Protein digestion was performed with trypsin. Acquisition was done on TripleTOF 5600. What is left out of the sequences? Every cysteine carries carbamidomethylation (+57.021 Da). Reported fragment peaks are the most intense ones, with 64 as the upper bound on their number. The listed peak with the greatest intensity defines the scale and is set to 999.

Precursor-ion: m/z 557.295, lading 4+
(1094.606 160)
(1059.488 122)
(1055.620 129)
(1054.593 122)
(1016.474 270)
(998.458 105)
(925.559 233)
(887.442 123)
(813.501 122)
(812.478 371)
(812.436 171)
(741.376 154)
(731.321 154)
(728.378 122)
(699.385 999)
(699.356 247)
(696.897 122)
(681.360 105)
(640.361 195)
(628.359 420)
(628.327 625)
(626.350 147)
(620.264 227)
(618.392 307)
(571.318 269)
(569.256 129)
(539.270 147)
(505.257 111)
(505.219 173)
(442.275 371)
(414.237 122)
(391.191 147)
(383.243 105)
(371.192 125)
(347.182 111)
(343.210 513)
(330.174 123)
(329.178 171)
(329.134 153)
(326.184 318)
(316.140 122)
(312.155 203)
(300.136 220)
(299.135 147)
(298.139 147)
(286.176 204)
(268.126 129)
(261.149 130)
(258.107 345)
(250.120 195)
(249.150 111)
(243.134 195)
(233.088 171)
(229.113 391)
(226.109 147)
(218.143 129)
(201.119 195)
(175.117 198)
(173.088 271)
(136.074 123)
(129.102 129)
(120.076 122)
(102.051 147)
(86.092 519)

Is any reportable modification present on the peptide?
Negative.

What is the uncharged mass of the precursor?
The value is 2225.151 Da, the product of (m/z − 1.00728) and 4.

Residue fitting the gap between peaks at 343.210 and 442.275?
Gap: 99.065 | Match: valine (V) | Residue mass: 99.068

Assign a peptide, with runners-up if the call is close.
{"TALPTSGSSAGELELLAGEVPAR": "99%"}

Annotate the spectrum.
175.117: y1+
343.210: y3+
442.275: y4+
699.385: y7+
812.478: y8+
925.559: y9+
1054.593: y10+
173.088: b2+
286.176: b3+
383.243: b4+
571.318: b6+
628.327: b7+
1059.488: b12+
326.184: y3-NH3+
681.360: y7-H2O+
640.361: y12-NH3++
258.107: internal AGE
371.192: internal AGEL

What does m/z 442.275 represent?
The peak at m/z 442.275 is the ion y4+, which here means the last 4 residues (VPAR), charge 1+.